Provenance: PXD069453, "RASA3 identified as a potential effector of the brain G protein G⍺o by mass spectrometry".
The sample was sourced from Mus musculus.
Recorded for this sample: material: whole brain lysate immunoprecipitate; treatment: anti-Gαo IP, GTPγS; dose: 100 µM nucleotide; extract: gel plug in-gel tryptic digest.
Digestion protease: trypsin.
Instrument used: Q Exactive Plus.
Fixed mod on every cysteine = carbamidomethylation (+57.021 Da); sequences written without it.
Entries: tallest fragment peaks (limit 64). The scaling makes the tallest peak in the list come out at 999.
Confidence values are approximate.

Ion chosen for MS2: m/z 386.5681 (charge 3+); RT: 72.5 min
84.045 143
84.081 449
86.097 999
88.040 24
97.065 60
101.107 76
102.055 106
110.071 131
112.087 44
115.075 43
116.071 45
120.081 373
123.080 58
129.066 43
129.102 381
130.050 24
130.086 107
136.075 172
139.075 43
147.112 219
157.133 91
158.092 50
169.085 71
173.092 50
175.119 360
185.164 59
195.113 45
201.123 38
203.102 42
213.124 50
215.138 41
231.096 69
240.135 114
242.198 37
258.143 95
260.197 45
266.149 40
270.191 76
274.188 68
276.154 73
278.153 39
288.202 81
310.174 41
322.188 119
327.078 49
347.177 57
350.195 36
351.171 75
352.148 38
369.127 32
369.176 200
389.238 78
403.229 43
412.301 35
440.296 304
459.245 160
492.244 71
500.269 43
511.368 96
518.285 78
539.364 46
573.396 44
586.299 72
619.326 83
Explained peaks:
imm E-H2O 84.045
imm K-NH3 84.081
imm L/I 86.097
imm K 101.107
imm E 102.055
imm R-NH3 112.087
y1-H2O 129.102
y1-NH3 130.086
y1 147.112
a2 242.198
y2-H2O 258.143
b2 270.191
y2 276.154
y3 389.238
a4 412.301
b4 440.296
y4-H2O 500.269
a5 511.368
y4 518.285
b5 539.364
y5 619.326
Putative peptide: RLIGVTEIEK
Reliability: confident
PTMs: none
Formula: C51H92N14O16
Theoretical neutral mass: 1156.6816 Da
Precursor error: +0.8 ppm
Explained intensity: 51%
Backbone bonds with an ion: 7 of 9
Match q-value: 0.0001
Precursor neutral mass: 1156.682 Da
Order not fixed by the main ion series: R1-L2, I3-G4